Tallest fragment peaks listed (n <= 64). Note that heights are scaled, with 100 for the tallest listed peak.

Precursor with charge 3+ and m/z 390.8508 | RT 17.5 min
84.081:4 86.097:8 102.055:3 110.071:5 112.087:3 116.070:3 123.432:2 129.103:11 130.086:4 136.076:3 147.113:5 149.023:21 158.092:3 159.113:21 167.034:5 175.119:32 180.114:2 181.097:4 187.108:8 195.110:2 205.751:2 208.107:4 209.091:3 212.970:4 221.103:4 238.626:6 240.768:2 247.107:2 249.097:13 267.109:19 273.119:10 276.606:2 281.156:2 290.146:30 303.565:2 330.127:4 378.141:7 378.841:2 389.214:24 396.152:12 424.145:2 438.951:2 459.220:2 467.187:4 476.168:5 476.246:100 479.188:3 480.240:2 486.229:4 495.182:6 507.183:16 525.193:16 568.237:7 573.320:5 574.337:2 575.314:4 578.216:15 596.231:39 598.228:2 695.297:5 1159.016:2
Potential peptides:
1. EHEEAVSVDR [0.99]
Elemental formula: C47H75N15O20; Explained intensity: 75%; Cleavages seen: 8 of 9; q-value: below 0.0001; Observed mass: 1169.531 Da; Order not fixed by the main ion series: E1-H2
Fragment annotation: y4 at 476.25, b5 at 596.23, y1 at 175.12, y2 at 290.15, y3 at 389.21, internal VS-CO at 159.11, b2 at 267.11, b4-H2O at 507.18, b4 at 525.19, b5-H2O at 578.22, b2-H2O at 249.10, b3 at 396.15, y2-NH3 at 273.12, internal VS at 187.11, b3-H2O at 378.14, a5 at 568.24, y4^2 at 238.63, immonium H at 110.07, b6 at 695.30, y5 at 575.31, internal EEA at 330.13, internal HEEA at 467.19, y1-NH3 at 158.09, a1 at 102.06, immonium R-NH3 at 112.09, y4-NH3 at 459.22, y3^2 at 195.11

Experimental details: The biological source of the sample is Bos taurus. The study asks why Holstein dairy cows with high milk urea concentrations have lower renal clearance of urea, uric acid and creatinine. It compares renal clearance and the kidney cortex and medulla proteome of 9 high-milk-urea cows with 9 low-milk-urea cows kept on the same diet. Sample conditions: strain: German Holstein; material: kidney cortex and medulla; medium: total mixed ration, 15% crude protein. Proteolytic enzyme: trypsin. MS instrument: Q Exactive HF.